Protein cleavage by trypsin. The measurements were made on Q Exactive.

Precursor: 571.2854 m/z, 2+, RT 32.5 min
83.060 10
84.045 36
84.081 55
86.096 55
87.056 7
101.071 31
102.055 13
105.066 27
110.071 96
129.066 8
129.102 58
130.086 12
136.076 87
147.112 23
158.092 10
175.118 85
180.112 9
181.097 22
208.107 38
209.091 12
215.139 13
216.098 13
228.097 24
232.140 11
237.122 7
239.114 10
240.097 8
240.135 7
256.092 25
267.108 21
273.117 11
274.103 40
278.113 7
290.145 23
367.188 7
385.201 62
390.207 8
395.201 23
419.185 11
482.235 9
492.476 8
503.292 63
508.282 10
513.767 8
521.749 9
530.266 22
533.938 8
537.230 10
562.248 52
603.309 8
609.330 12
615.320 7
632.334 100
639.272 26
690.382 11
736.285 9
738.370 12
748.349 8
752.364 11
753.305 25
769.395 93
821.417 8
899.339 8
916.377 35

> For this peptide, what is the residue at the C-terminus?
Arginine [R].

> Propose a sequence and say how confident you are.
DGTVHELTNR (confidence 99%)

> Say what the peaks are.
y5 at 632.334, immonium H at 110.071, y6 at 769.395, y1 at 175.118, y4 at 503.292, y6(2+) at 385.201, immonium L/I at 86.096, b3 at 274.103, immonium E-H2O at 84.045, b6 at 639.272, b3-H2O at 256.092, internal GTVH at 395.201, internal HE at 267.108, internal TN at 216.098, immonium E at 102.055, internal LT at 215.139, b7 at 752.364, y1-NH3 at 158.092, internal HE-CO at 239.114, y3 at 390.207, y9(2+) at 513.767, immonium N at 87.056

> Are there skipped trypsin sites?
None present.